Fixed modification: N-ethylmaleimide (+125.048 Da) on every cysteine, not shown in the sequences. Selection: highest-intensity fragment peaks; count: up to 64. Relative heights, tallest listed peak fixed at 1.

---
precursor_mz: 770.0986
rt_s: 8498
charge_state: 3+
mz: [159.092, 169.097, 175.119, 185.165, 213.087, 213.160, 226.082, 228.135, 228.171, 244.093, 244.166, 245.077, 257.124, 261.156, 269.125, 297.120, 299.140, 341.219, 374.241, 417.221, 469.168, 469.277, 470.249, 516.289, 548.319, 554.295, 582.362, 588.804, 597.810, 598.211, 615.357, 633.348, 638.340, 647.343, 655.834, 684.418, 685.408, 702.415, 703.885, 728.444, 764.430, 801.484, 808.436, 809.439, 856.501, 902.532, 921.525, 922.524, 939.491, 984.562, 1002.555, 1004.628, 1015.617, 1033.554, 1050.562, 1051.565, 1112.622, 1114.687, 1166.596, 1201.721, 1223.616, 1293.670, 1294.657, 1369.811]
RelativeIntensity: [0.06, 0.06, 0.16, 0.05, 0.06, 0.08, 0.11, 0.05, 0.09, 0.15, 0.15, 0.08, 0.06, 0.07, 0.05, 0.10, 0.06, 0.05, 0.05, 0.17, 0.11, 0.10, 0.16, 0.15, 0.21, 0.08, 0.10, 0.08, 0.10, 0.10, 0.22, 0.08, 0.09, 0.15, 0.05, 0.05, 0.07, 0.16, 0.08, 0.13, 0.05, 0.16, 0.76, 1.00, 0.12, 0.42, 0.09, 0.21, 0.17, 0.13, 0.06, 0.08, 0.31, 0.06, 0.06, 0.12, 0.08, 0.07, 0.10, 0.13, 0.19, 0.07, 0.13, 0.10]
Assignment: VKQEKNPDPASVLTVNTLLNK 99%
Calculated mass: 2307.2798 Da | Error: -2.5 ppm | Matched intensity: 33% | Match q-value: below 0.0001
Fragment matches:
ion	m/z
b2	228.171
y4++	244.166
y2	261.156
internal LLN	341.219
y3	374.241
b8++	470.249
b10++	554.295
b11-H2O++	588.804
b11++	597.810
b12-H2O++	638.340
b12++	647.343
y13++	685.408
y6	702.415
b13++	703.885
precursor-NH3+++	764.430
y7	801.484
y8	902.532
b8	939.491
y9	1015.617
y10	1114.687
y11	1201.721
b12	1293.670
y13	1369.811
Probable second peptide in the scan: ENAGDELPYPYLR, charge 2, m/z 768.87; its peaks: y1 175.119, b2 244.093, y4 548.319, y6 808.436, y7 921.525, y8 1050.562

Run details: The biological source of the sample is Drosophila melanogaster. Conditions of this sample: strain: S2R+; material: cells; genotype: control knockdown (lacZ dsRNA). The protein sample was treated with trypsin for digestion. Instrument: Q Exactive Plus, HCD.